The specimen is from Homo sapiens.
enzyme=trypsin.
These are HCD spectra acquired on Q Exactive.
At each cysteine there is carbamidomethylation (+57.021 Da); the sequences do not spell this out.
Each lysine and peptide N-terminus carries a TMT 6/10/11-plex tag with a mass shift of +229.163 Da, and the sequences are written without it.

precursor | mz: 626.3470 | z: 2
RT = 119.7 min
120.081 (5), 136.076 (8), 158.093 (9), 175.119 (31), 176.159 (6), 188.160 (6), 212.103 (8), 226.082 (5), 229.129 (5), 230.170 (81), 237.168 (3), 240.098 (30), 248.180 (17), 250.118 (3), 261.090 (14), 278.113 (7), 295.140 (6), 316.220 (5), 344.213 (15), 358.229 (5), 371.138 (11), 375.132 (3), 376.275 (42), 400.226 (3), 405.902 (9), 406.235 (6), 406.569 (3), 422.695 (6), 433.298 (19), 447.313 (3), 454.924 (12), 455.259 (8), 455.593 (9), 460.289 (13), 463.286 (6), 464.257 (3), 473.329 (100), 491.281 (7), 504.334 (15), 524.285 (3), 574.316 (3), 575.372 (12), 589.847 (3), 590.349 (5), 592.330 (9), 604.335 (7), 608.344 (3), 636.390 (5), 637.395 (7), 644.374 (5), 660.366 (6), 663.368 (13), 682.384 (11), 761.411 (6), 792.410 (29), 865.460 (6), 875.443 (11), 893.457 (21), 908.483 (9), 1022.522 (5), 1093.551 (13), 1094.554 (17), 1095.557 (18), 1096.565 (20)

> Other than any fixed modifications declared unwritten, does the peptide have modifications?
No reportable modification.

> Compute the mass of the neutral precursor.
First m/z − 1.00728, then × 2: 1250.679 Da.

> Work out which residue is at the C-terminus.
Arginine, R.

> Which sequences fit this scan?
1. NFTAETIAR | very strong, 99%

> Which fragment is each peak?
y1 (175.12), y4 (460.29), y6 (660.37), y7 (761.41), y8 (908.48), b1 (344.21), b2 (491.28), b3 (592.33), b4 (663.37), b5 (792.41), b6 (893.46), y1-NH3 (158.09), y2-NH3 (229.13), b3-H2O (574.32), b6-H2O (875.44), a1 (316.22), a2 (463.29), a6 (865.46), imm(F) (120.08), cleaved tag (230.17)

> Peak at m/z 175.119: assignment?
Ion: y1. m/z: 175.119. Corresponds to the last residue (R), charge 1+.

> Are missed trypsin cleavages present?
No missed sites.